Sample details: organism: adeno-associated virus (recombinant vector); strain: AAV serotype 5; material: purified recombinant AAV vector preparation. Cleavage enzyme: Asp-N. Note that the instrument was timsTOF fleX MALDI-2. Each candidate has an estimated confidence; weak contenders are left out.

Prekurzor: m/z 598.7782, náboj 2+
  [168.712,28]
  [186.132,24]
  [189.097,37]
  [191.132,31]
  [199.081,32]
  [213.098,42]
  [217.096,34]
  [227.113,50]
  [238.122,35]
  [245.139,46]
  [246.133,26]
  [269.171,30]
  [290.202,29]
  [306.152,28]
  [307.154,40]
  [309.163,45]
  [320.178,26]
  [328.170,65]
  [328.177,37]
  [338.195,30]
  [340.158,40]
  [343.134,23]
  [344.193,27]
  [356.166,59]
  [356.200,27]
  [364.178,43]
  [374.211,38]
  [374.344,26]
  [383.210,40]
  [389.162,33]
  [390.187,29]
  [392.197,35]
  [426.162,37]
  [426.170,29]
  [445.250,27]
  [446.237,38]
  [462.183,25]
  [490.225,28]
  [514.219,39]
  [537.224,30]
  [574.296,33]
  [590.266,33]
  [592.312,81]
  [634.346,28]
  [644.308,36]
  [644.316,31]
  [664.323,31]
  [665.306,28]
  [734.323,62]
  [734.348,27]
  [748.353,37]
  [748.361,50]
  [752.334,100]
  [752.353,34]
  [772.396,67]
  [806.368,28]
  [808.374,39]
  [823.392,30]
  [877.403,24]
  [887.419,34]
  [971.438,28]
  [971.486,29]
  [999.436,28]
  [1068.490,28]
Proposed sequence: DSVSVFNGAVSD [90%]
Mods: none | Elemental formula: C50H77N13O21 | Monoisotopic mass: 1195.5357 Da | Mass error: +5.1 ppm | Intensity explained: 7% | Observed mass: 1195.542 Da | Residues whose order the peaks leave open: D1-S4, V5-G8, V10-D12
What each peak is:
ion	m/z
y8	808.37
b4	389.16
b8	806.37
b9	877.40
prec-17^2+	590.27